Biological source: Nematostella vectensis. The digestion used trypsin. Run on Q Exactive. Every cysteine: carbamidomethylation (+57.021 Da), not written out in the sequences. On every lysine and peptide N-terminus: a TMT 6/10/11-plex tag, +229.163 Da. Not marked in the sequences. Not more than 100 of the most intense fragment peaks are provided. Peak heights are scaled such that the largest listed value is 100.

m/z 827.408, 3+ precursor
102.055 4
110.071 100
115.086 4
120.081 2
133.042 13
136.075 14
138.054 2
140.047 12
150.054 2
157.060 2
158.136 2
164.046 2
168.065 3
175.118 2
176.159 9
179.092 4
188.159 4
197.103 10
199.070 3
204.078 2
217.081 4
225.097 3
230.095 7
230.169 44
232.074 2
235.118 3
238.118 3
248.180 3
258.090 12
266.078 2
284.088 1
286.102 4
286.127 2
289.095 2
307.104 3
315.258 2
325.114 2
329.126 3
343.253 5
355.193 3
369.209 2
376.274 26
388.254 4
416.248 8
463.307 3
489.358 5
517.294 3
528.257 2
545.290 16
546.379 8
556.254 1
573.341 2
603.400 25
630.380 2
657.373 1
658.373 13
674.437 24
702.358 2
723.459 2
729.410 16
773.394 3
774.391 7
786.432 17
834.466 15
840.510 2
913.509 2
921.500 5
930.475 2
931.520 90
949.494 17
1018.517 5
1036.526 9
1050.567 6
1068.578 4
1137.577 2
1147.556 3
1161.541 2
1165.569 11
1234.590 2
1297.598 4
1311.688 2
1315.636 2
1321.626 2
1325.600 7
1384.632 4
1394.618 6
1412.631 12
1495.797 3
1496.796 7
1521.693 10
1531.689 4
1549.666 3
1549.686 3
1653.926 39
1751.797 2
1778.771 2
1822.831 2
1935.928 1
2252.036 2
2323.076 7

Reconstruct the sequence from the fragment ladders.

The neutral mass calculated from the precursor m/z 827.408 and charge 3+ is 2479.202 Da.

From a start of water plus a proton (19.018), the y ions read from the C-terminal end:
y1 376.274: +357.256 = K(+229.16)
y2 489.358: +113.084 = L/I
y3 546.379: +57.021 = G
y4 603.400: +57.021 = G
y5 674.437: +71.037 = A
y6 834.466: +160.029 = C(+57.02)
y7 931.520: +97.054 = P
y8 1068.578: +137.058 = H
y10 1315.636: +247.058 = possibly C(+57.02) + S
y? 1751.797: +436.161 = a gap, left open
y? 1822.831: +71.034 = A
y? 1935.928: +113.097 = L/I
Step from the final y ion to the whole peptide (MH+): 544.28 = possibly E + W, after taking off the terminal +229.16

From a start of one proton (1.007), the b ions read from the N-terminal end:
b1 416.248: +415.241 = W with the terminal +229.16
b2 545.290: +129.042 = E
b3 658.373: +113.083 = L/I
b4 729.410: +71.037 = A
b5 786.432: +57.022 = G
b6 949.494: +163.062 = Y
b7 1036.526: +87.032 = S
b8 1165.569: +129.043 = E
b9 1325.600: +160.031 = C(+57.02)
b10 1412.631: +87.031 = S
b11 1549.686: +137.055 = H

Matched peptide: WELAGYSECSHPCAGGLK. Calculated mass: 2479.203 Da. Telling L from I takes more than these masses.

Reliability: confident, 99%
Peak annotations:
110.071: imm(H)
931.520: y7
230.169: whole tag
376.274: y1
603.400: y4
674.437: y5
786.432: b5
949.494: b6
545.290: b2
729.410: b4
834.466: y6
136.075: imm(Y)
658.373: b3
133.042: imm(C(cam))
258.090: int PC
1412.631: b10
1165.569: b8
1521.693: a11
197.103: int SH-28
1036.526: b7
416.248: b1
546.379: y3
230.095: int PC-28
1325.600: b9
1394.618: b10-18
921.500: a6
1018.517: b7-18
489.358: y2
1068.578: y8
1384.632: a10
217.081: int SE
102.055: imm(E)
1297.598: a9
388.254: a1
329.126: int PCA
235.118: int HP
225.097: int SH
1549.686: b11
517.294: a2
199.070: int SE-18
1147.556: b8-18
1751.797: y14
1137.577: a8
1315.636: y10
232.074: int CA
204.078: int CA-28
289.095: int CAG
630.380: a3
1822.831: y15
556.254: int PCAGGL
1935.928: y16